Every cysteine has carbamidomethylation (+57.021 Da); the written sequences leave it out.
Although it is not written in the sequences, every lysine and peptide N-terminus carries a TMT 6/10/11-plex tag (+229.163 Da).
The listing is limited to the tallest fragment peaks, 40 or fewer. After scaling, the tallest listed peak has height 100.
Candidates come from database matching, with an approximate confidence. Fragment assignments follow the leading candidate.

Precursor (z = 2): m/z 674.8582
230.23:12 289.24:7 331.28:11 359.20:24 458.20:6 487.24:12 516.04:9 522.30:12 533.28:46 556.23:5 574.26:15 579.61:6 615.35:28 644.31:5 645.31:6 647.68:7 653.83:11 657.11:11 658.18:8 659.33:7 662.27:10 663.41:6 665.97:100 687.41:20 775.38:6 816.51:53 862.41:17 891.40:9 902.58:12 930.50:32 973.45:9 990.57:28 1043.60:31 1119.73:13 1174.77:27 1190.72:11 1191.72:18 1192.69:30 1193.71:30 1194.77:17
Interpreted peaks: 533.28 [y4], 662.27 [y5], 775.38 [y6], 862.41 [y7], 990.57 [y8], 359.20 [b1], 487.24 [b2], 574.26 [b3], 687.41 [b4], 816.51 [b5], 930.50 [b6], 1043.60 [b7], 1174.77 [b8], 289.24 [y2-NH3], 644.31 [y5-H2O], 645.31 [y5-NH3], 973.45 [y8-NH3], 556.23 [b3-H2O], 331.28 [a1], 665.97 [precursor-H2O++]
First choice: EQSIENLMR
Confidence in the match: 99%
Modifications: only the fixed ones
Formula: C53[13C]4H98N15[15N]O19S
Theoretical neutral mass: 1347.7019 Da
Precursor mass error: -0.1 ppm
Explained intensity: 64%
Precursor neutral mass: 1347.702 Da

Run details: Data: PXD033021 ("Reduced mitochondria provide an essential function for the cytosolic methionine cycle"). Sample organism: Paratrimastix pyriformis. enzyme=trypsin. MS2 spectra: CID, acquired on Orbitrap Fusion. Expect fragment mass errors of up to 0.5 m/z.